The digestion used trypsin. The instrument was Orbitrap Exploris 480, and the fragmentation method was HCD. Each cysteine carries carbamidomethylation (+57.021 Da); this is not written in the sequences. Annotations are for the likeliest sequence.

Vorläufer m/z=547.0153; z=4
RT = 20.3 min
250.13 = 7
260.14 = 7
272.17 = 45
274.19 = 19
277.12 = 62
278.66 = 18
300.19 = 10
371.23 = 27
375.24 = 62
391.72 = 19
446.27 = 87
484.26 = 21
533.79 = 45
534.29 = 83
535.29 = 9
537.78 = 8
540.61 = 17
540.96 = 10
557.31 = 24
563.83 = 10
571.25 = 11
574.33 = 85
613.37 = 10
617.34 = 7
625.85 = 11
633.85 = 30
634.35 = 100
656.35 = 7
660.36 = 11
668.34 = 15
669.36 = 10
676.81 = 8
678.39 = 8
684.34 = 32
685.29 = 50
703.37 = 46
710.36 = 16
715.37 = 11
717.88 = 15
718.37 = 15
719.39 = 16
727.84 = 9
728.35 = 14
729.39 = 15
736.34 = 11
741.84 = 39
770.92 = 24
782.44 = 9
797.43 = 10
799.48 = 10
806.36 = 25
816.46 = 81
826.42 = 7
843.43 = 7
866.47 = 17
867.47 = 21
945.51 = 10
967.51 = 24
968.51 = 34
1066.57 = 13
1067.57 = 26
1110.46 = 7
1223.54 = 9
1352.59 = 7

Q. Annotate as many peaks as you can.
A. 274.19 is y2 | 375.24 is y3 | 446.27 is y4 | 574.33 is y5 | 703.37 is y6 | 816.46 is y7 | 945.51 is y8 | 660.36 is y11++ | 717.88 is y12++ | 260.14 is b2 | 741.84 is b13++ | 806.36 is b14++ | 557.31 is y5-NH3 | 278.66 is y5-H2O++ | 537.78 is y9-H2O++ | 718.37 is y12++ isotope

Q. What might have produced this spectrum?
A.
* MKGMSSEDARFELEQATVR, high